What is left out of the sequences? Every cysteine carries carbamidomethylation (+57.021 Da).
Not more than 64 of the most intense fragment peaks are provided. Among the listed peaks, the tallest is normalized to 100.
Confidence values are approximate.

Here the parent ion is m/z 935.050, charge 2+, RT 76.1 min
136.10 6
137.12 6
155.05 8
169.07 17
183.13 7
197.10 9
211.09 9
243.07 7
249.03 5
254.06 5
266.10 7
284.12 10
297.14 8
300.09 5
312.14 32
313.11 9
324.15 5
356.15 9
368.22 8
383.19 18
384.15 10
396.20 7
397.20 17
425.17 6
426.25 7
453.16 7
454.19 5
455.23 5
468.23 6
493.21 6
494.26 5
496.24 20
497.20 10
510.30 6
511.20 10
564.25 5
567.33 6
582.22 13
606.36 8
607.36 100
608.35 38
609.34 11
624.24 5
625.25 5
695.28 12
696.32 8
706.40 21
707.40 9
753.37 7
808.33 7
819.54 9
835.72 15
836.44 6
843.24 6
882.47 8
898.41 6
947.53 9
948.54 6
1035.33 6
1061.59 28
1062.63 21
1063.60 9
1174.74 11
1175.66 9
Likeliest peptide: AGAPVDALINQIVPLLEK[+8.0142] (99%)
Mods: a heavy SILAC label on K18
Intensity explained: 55%
Backbone bonds with an ion: 15 of 17
Taxon: Saccharomyces cerevisiae
Measured neutral mass: 1868.085 Da
Residues whose order the peaks leave open: A1-A3
Peak labels: 607.36 (y5); 608.35 (y5 iso1); 1061.59 (y9); 1062.63 (y9 iso1); 706.40 (y6); 397.20 (y3); 835.72 (y15(2+)); 582.22 (b7); 695.28 (b8); 1174.74 (y10); 284.12 (y2); 511.20 (b6); 707.40 (y6 iso1); 819.54 (y7); 1175.66 (y10 iso1); 947.53 (y8); 368.22 (a5); 297.14 (b4); 155.05 (y1); 266.10 (y2-H2O); 396.20 (b5); 808.33 (b9); 948.54 (y8 iso1); 493.21 (b6-H2O); 510.30 (y4); 564.25 (b7-H2O)

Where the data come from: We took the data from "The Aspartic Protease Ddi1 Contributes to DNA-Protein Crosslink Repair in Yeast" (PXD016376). Source species: Saccharomyces cerevisiae. Sample conditions: material: chromatin fraction. The protease used was trypsin. MS/MS on Orbitrap Fusion, fragmentation by HCD. Expect fragment mass errors of up to 0.5 m/z.